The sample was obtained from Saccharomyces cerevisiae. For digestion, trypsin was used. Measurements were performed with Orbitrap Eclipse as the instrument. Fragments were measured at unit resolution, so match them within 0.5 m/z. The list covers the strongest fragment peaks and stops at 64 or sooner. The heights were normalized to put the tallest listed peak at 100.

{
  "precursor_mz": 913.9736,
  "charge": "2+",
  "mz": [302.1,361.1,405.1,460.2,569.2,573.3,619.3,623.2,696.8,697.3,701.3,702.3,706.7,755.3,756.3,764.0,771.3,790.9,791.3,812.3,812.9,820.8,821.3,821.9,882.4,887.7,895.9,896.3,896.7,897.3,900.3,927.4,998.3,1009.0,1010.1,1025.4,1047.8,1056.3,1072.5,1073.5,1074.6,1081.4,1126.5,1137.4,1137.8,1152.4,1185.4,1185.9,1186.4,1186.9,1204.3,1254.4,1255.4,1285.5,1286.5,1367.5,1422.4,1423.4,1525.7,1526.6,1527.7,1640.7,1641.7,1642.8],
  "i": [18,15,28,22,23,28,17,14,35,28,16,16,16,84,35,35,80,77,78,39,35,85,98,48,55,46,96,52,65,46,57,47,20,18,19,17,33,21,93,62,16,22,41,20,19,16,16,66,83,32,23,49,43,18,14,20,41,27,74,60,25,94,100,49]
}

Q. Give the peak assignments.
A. 302.1 y3 +DPA; 755.3 y7; 1025.4 y9 +NR; 1126.5 y10 +T; 1254.4 y12 +GA; 1367.5 y13 +I; 361.1 b3 +NVF; 460.2 b4 +V; 573.3 b5 +I; 701.3 b7 +GA; 1072.5 b10 +TNR; 706.7 b13^2 +PDQ; 1525.7 b14 +I; 1640.7 b15 +D; 820.8 b15^2; 1152.4 b11-NH3; 756.3 y7 13C; 1073.5 b10 13C; 1255.4 y12 13C; 1526.6 b14 13C; 1641.7 b15 13C

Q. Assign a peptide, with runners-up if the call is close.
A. NVFVIGATNRPDQIDPA - almost certain, 99%

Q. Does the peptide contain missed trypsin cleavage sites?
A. No missed cleavages.

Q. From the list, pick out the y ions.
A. y3, y7, y9, y10, y12 and y13.

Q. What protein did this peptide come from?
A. Cell division control protein 48 (CDC48, P25694), residues 626 to 642.

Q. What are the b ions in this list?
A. b3, b4, b5, b7, b10, b13, b14 and b15.